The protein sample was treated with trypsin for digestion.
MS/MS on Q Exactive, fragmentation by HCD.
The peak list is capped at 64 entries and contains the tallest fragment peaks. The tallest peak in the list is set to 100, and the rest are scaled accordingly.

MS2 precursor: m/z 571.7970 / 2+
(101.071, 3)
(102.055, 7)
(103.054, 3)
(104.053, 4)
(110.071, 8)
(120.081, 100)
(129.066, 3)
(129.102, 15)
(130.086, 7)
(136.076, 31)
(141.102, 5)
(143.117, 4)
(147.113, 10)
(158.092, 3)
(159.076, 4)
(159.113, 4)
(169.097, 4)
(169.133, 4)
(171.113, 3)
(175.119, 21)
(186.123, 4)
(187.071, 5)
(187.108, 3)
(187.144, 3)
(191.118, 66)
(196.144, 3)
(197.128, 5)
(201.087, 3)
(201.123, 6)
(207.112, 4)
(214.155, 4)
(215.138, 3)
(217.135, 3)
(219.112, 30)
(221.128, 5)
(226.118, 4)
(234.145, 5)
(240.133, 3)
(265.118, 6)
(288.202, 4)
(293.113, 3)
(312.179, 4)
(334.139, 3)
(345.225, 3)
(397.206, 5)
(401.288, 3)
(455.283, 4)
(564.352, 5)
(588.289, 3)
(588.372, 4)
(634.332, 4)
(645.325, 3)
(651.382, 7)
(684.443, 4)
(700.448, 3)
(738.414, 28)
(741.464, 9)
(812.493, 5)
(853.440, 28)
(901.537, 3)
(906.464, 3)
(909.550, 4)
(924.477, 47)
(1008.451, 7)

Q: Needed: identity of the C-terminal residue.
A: Arginine, R.

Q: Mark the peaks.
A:
175.119  y(1) +R
288.202  y(2) +L
401.288  y(3) +L
564.352  y(4) +Y
651.382  y(5) +S
738.414  y(6) +S
853.440  y(7) +D
924.477  y(8) +A
219.112  b(2) +AF
158.092  y(1)-NH3
906.464  y(8)-H2O
191.118  a(2)
159.076  internal-AD-CO
187.071  internal-AD
334.139  internal-FAD
120.081  F immonium
136.076  Y immonium

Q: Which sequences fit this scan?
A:
* AFADSSYLLR: secure, 99%

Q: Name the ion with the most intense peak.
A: m/z 120.081 is identified as F immonium, representing the immonium ion of phenylalanine.

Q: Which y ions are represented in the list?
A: y1, y2, y3, y4, y5, y6, y7 and y8.

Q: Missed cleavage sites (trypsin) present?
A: It has none.